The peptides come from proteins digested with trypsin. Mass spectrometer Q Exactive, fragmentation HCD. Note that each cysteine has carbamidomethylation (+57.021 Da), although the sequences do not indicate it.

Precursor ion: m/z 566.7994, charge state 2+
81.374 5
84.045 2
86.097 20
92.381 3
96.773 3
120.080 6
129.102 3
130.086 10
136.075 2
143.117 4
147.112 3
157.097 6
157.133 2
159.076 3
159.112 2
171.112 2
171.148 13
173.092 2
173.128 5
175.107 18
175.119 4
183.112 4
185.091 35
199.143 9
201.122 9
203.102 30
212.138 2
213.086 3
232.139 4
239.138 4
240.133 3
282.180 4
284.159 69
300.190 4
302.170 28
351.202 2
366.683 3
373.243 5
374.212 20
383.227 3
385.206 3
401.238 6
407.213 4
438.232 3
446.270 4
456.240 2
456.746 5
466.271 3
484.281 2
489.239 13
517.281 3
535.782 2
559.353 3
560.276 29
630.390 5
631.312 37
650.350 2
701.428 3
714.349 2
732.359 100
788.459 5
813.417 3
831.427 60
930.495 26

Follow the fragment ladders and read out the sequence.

The precursor sits at m/z 566.7994 with charge 2+, so the neutral mass is 1131.584 Da.

Here is the y series, read from the C-terminus and starting from water plus a proton (19.018):
y1 175.119: +156.101 = R
y2 232.139: +57.020 = G
y4 374.212: +142.073 = possibly A + A
y5 489.239: +115.027 = D
y6 560.276: +71.037 = A
y7 631.312: +71.036 = A
y8 732.359: +101.047 = T
y9 831.427: +99.068 = V
y10 930.495: +99.068 = V
Remaining mass between the last y ion and MH+: 202.10 = a gap that could be A + M, or T + T

b series, read from the N-terminus, beginning at a proton (1.007):
b2 203.102: +202.095 = a gap that could be A + M, or T + T
b3 302.170: +99.068 = V
b4 401.238: +99.068 = V

These steps get as far as (202.095 Da)VVTAAD(142.073 Da)GR, leaving the gaps open.

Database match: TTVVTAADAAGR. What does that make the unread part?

Gap 202.095 -> TT (202.095)
Gap 142.073 -> AA (142.074)
Peptide mass: 1131.588 Da (calculated).

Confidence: 99%
Annotated peaks:
171.15: int(VV-CO)
173.09: int(TA)
173.13: int(TV-CO)
175.11: a2
175.12: y1
183.11: int(TV-H2O)
185.09: b2-H2O
199.14: int(VV)
201.12: int(TV)
203.10: b2
232.14: y2
282.18: int(TVV-H2O)
284.16: b3-H2O
300.19: int(TVV)
302.17: b3
366.68: y8 2+
373.24: a4
374.21: y4
383.23: b4-H2O
401.24: b4
407.21: y9-H2O 2+
456.75: y10-H2O 2+
489.24: y5
560.28: y6
631.31: y7
714.35: y8-H2O
732.36: y8
813.42: y9-H2O
831.43: y9
930.50: y10